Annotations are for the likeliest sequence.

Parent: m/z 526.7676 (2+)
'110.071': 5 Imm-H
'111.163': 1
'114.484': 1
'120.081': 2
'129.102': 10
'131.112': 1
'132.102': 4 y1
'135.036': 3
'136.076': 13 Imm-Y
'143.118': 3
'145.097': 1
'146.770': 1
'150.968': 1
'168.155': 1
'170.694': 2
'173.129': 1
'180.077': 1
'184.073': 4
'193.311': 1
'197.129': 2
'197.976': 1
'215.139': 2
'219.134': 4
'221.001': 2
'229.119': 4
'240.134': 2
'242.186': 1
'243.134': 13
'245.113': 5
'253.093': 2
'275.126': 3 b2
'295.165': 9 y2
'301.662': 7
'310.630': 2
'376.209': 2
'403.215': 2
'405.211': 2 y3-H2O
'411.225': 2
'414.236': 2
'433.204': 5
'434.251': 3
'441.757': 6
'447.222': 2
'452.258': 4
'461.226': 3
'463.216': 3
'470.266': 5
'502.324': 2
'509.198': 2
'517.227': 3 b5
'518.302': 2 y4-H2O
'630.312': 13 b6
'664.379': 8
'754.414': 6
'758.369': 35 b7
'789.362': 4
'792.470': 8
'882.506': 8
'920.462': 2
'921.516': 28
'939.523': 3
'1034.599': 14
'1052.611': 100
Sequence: HHGQGIQYL
Confidence in the match: 0.98
Chemical formula: C47H69N15O13
Precursor mass error: +0.7 ppm
From protein: Polyamine deacetylase HDAC10 (HDAC10, Q969S8)
Location: 174-182
Species: Homo sapiens

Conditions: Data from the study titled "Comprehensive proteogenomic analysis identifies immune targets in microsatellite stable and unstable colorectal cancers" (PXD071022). Origin (species): Homo sapiens. Experimental condition: material: primary tumor tissue (colon); clinical group: colorectal adenocarcinoma; extract: HLA class I peptides (W6/32 immunoprecipitation). Take into account that no protease digestion was applied to these peptides. Data acquired on Orbitrap Ascend.